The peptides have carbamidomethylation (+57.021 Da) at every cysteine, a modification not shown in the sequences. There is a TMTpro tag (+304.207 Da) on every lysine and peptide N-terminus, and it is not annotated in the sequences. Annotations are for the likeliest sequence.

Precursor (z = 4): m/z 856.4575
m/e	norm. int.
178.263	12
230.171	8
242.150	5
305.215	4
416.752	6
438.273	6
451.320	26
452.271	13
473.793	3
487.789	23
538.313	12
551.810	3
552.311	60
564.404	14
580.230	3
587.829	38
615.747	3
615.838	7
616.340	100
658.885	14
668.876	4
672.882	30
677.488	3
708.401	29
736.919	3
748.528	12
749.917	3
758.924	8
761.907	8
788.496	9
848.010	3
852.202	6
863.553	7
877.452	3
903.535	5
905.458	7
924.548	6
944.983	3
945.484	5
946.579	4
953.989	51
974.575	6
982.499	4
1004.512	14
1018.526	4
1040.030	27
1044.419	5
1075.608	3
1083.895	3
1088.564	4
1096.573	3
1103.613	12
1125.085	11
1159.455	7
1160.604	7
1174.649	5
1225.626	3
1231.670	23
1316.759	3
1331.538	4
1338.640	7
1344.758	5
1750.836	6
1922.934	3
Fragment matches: 451.320 is y1, 564.404 is y2, 677.488 is y3, 748.528 is y4, 863.553 is y5, 668.876 is y9 2+, 761.907 is y11 2+, 905.458 is y14 2+, 953.989 is y15 2+, 1004.512 is y16 2+, 1040.030 is y17 2+, 1096.573 is y18 2+, 1125.085 is y19 2+, 1160.604 is y20 2+, 416.752 is b6 2+, 903.535 is b7, 452.271 is b7 2+, 974.575 is b8, 487.789 is b8 2+, 1103.613 is b9, 552.311 is b9 2+, 1174.649 is b10, 587.829 is b10 2+, 1231.670 is b11, 616.340 is b11 2+, 1344.758 is b12, 672.882 is b12 2+, 708.401 is b13 2+, 758.924 is b14 2+, 944.983 is y15-H2O 2+, 945.484 is y15-NH3 2+, 749.917 is b14-H2O 2+, 946.579 is a8, 1316.759 is a12, 852.202 is p-NH3 4+, 242.150 is int AGI, 305.215 is tag ion
Best hit: RAAAASAAEAGIATPGTEGERDSDDALLK (99%)
Formula: C131[13C]14H242N38[15N]4O52 | Calculated monoisotopic mass: 3421.7934 Da | Mass error: +2.2 ppm | Backbone bonds with an ion: 17 of 28 | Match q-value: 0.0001

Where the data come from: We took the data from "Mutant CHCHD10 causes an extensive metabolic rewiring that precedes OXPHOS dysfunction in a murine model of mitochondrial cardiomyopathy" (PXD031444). The sample originates from Mus musculus. Conditions of this sample: material: heart. The sample was digested using trypsin. Mass spectrometer: Orbitrap Fusion Lumos. Fragmentation method: HCD.